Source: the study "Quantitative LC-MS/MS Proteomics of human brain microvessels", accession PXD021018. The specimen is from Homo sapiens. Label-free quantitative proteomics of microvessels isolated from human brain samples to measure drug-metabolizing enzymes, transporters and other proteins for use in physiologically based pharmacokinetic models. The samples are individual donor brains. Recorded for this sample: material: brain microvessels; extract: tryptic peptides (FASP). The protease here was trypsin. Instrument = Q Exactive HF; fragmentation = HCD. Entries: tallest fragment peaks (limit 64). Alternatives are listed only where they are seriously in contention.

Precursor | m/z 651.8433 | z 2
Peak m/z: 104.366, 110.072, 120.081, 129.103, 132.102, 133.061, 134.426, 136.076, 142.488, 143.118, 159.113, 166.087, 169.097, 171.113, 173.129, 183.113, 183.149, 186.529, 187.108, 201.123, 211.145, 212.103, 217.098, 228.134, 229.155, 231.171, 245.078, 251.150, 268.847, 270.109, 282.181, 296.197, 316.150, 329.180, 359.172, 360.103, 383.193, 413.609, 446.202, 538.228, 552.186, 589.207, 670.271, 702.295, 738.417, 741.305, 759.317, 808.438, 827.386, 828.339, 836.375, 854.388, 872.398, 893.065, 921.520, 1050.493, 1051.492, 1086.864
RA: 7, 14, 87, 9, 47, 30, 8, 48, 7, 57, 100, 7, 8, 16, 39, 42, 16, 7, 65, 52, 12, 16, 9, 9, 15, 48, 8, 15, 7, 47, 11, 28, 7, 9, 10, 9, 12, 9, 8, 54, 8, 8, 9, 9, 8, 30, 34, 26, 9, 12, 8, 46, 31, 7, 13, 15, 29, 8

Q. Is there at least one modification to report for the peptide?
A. No, none to report.

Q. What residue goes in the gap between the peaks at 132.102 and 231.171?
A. The spacing comes out at 99.069. That corresponds to valine (V), residue mass 99.068.

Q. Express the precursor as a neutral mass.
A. (m/z − 1.00728) × 2 = 1301.672 Da.

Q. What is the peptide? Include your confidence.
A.
1. GLGTDEDAIISVL 99%

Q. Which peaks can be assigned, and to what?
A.
y1	132.102
y2	231.171
b2	171.113
b3	228.134
b4	329.180
b8	759.317
b9	872.398
b7-18	670.271
b8-18	741.305
b9-18	854.388
a2	143.118
internal DED	360.103

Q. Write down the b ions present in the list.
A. b2, b3, b4, b8 and b9.